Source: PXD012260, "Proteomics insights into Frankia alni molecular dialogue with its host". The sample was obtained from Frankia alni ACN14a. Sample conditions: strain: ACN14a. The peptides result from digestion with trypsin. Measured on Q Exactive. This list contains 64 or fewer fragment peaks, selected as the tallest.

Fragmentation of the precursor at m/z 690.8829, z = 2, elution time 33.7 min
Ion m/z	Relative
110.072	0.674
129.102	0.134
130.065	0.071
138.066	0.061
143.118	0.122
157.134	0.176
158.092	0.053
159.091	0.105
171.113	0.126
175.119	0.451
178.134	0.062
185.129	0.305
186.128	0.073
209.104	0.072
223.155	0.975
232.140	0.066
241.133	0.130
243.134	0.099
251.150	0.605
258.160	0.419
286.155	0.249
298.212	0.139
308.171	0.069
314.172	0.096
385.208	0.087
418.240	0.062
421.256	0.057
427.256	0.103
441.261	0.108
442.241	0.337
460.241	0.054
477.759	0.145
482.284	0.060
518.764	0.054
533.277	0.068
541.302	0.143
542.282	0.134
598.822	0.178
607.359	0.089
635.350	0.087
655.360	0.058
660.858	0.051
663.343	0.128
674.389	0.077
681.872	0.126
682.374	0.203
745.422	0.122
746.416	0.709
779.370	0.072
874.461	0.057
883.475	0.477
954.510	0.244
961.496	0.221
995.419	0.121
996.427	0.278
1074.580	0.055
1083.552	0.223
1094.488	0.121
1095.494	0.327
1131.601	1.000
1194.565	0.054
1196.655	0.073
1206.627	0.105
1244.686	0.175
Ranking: {"ALIEAHGGTISVGR": 0.99}
Theoretical neutral mass: 1379.7521 Da | Mass error: -0.6 ppm | Explained intensity: 44% | Bond coverage: 9 of 13 | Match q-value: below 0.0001 | From protein: histidine kinase (FRAAL5212, Q0RFA2) | Protein's organism: Frankia alni | Residues the ladder does not order: G7-I10, S11-V12
Fragment matches:
- 110.07: H immonium
- 157.13: a2
- 158.09: y1-NH3
- 175.12: y1
- 185.13: b2
- 209.10: int. AH
- 232.14: y2
- 243.13: int. IE
- 298.21: b3
- 314.17: int. IEA
- 418.24: y4
- 427.26: b4
- 442.24: y9++
- 477.76: y10++
- 533.28: y11-H2O++
- 542.28: y11++
- 598.82: y12++
- 607.36: a6
- 635.35: b6
- 655.36: y13++
- 681.87: prec-H2O++
- 682.37: prec-NH3++
- 746.42: y8
- 883.48: y9
- 954.51: y10
- 1083.55: y11